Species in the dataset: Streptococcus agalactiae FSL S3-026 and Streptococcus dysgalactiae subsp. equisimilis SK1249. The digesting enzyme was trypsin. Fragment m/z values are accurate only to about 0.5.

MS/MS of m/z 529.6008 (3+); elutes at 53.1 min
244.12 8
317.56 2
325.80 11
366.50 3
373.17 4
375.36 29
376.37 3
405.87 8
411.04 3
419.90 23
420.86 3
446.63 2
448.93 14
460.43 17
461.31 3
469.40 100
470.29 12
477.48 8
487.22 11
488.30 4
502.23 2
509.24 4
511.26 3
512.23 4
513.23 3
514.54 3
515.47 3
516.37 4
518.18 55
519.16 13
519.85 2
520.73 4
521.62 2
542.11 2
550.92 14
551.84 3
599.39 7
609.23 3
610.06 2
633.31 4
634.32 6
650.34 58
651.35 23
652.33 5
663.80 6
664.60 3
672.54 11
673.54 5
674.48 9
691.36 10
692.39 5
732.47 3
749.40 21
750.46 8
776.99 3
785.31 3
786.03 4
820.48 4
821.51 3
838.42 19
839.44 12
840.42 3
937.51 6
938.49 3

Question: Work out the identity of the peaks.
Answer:
y(3) +EPK: 373.17
y(4) +N: 487.22
y(5) +Y: 650.34
y(5)++: 325.80
y(6) +V: 749.40
y(6)++: 375.36
y(7)++ +F: 448.93
y(8)++ +G: 477.48
b(5): 634.32
b(6) +G: 691.36
b(7) +F: 838.42
b(7)++: 419.90
b(8) +V: 937.51
b(8)++: 469.40
b(9)++ +Y: 550.92
b(11)++ +NE: 672.54
y(5)-NH3: 633.31
b(8)-H2O++: 460.43
y(4) iso1: 488.30
y(5) iso1: 651.35
b(6) iso1: 692.39
y(6) iso1: 750.46
b(7) iso1: 839.44
b(8) iso1: 938.49

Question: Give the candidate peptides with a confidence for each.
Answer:
#1 QIQYTGFVYNEPK [very strong, 99%]

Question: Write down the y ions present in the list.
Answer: y3, y4, y5, y6, y7 and y8.